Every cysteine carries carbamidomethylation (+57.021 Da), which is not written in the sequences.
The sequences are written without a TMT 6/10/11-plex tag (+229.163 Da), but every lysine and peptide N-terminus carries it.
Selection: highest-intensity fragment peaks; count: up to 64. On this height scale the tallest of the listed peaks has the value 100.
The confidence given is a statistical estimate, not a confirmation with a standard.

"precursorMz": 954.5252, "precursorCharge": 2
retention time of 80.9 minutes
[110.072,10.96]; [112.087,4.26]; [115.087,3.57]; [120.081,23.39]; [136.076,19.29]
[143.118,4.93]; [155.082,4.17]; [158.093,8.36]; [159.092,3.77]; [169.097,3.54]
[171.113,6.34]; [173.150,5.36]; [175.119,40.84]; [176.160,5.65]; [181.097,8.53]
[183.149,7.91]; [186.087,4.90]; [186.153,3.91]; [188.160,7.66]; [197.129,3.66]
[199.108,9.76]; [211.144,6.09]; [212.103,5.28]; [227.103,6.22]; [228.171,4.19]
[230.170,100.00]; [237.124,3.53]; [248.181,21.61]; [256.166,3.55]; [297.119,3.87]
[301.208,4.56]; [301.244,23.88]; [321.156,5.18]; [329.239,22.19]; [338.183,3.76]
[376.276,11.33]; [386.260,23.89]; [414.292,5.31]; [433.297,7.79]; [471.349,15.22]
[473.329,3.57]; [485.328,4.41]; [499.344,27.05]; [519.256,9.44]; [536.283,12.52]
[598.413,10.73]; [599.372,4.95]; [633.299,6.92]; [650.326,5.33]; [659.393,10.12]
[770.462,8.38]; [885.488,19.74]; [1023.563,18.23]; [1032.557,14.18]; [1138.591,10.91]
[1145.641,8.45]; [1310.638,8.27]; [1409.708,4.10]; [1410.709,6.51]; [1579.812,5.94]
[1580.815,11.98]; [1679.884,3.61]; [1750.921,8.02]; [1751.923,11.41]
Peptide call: VGLVGDDFIINPTYR
Confidence in the match: almost certain, 99%
Modified residues: only the fixed ones
Formula: C85[13C]4H139N20[15N]O25
Mass error: +0.2 ppm
Intensity explained: 71%
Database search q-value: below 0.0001
Neutral mass: 1907.036 Da
Residues the ladder does not order: G5-D6, P12-T13
Labelled peaks:
- 112.09: imm R-NH3
- 120.08: imm F
- 136.08: imm Y
- 143.12: internal GL-CO
- 158.09: y1-NH3
- 171.11: internal GL
- 175.12: y1
- 181.10: internal PT-H2O
- 199.11: internal PT
- 212.10: internal NP
- 230.17: cleaved tag
- 301.24: a1
- 321.16: y2-NH3
- 329.24: b1
- 338.18: y2
- 386.26: b2
- 471.35: a3
- 499.34: b3
- 519.26: y4-NH3
- 536.28: y4
- 598.41: b4
- 633.30: y5-NH3
- 650.33: y5
- 770.46: b6
- 885.49: b7
- 1023.56: y8
- 1032.56: b8
- 1138.59: y9
- 1145.64: b9
- 1310.64: y11
- 1409.71: y12
- 1410.71: y12+i
- 1579.81: y14

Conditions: Species of origin: Synechococcus elongatus PCC 7942 = FACHB-805. Sample conditions: strain: PCC 7942. Enzyme: trypsin. Acquisition was done on Q Exactive HF.